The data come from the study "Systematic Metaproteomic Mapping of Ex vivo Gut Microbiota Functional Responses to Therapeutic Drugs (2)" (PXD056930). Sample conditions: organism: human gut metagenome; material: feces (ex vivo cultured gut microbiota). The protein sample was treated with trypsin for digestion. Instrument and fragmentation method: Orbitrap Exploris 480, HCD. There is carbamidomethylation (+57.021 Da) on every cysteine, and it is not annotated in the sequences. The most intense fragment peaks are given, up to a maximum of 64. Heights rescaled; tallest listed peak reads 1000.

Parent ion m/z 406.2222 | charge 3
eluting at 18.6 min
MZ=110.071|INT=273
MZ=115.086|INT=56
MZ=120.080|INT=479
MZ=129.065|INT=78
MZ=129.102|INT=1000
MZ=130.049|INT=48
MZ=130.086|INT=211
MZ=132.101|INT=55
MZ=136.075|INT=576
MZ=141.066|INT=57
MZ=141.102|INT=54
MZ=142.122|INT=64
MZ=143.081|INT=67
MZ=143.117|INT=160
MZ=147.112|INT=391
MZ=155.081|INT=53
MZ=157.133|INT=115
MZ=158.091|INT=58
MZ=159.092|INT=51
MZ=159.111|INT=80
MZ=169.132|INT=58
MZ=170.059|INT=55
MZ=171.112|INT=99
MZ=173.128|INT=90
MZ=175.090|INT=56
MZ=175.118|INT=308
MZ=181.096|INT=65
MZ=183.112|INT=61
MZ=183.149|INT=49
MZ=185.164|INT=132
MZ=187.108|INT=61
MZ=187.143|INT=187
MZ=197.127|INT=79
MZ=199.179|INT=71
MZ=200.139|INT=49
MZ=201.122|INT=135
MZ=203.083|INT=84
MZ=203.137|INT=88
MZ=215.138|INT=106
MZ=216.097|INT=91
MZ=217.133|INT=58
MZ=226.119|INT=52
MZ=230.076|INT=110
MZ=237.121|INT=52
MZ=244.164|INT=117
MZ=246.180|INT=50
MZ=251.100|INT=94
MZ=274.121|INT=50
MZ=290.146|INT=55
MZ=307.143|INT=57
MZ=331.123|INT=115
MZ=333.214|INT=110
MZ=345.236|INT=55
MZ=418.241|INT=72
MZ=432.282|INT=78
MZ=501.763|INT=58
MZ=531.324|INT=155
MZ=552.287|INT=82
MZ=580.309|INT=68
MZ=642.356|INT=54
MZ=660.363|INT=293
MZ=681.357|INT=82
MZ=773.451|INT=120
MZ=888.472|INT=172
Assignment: ITNDIELKDR
Conf.: 0.95
Modified residues: none | Chemical formula: C51H89N15O19 | Monoisotopic mass: 1215.6459 Da | Error: -0.9 ppm | Intensity explained: 24% | Cleavages seen: 9 of 9 | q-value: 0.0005 | Precursor neutral mass: 1215.645 Da | Order taken from the database: none
Fragment annotation:
175.118 → y1
290.146 → y2
418.241 → y3
531.324 → y4
660.363 → y5
773.451 → y6
888.472 → y7
501.763 → y8 2+
552.287 → y9 2+
215.138 → b2
158.091 → y1-NH3
642.356 → y5-H2O
197.127 → b2-H2O
187.143 → a2
331.123 → internal TND